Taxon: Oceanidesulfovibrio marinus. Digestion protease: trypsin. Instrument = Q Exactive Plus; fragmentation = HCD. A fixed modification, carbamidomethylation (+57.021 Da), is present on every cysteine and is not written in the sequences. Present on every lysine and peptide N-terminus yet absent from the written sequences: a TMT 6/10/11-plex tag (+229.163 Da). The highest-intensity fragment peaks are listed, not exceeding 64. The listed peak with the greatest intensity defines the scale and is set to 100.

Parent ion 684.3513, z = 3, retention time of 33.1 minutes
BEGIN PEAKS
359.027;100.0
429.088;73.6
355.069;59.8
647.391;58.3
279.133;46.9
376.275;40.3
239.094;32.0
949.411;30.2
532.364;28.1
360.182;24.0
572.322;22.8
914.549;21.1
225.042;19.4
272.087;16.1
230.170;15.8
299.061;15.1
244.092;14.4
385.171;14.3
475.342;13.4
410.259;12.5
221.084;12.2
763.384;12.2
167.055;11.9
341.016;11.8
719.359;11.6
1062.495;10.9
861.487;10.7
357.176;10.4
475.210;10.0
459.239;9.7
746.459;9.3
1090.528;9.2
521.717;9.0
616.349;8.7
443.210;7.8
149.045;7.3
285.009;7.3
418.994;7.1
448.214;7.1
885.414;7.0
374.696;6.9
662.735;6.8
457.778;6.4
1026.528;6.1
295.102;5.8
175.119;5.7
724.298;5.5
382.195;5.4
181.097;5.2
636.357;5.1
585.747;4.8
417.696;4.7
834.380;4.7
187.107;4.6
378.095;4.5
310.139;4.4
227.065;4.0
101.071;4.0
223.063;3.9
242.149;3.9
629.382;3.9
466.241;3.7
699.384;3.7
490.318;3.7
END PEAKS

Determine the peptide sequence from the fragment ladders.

Precursor m/z 684.3513 at 3+ works out to 2050.032 Da neutral mass.

Stepping through the y ions from the C-terminus, beginning from water plus a proton (19.018):
y1 376.275: +357.257 = K(+229.16)
y2 475.342: +99.067 = V
y3 532.364: +57.022 = G
y4 647.391: +115.027 = tentatively D
y5 746.459: +99.068 = V
y6 861.487: +115.028 = D
Delta mass, final y ion to intact peptide (MH+): 1189.55 = unidentified residues

The b-ion series, read from the N-terminus, with a start of 1.007 (one proton):
b? 459.239: +458.232 = a gap that could be D + N, after taking off the terminal +229.16
b? 572.322: +113.083 = L/I
b? 719.359: +147.037 = M(+15.99)
b? 834.380: +115.021 = D
b? 949.411: +115.031 = D
b? 1062.495: +113.084 = L/I

b 1062.495 plus y 861.487 differs from the neutral mass plus two protons by 128.06 = Q

Result: (458.232 Da)LM[Oxidation]DDLQDV(115.027 Da)GVK, incomplete where a mass is shown. L = Leu or Ile.

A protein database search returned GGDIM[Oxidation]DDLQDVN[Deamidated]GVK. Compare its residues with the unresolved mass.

[TMT6plex]-GGD weighs 458.233, for the gap of 458.232.
N[Deamidated] weighs 115.027, for the gap of 115.027.
Calculated mass 2050.029 Da; observed 2050.032 Da.

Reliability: near certain
Peak identities: immonium Q at 101.07, whole tag at 230.17, DLQ internal at 357.18, y1+ at 376.28, M[Oxidation]DD internal at 378.10, b3+ at 459.24, y2+ at 475.34, y3+ at 532.36, b4+ at 572.32, y4-H2O+ at 629.38, y4+ at 647.39, b5+ at 719.36, y5+ at 746.46, b6+ at 834.38, y6+ at 861.49, b7-CH4SO+ at 885.41, b7+ at 949.41, b8+ at 1062.50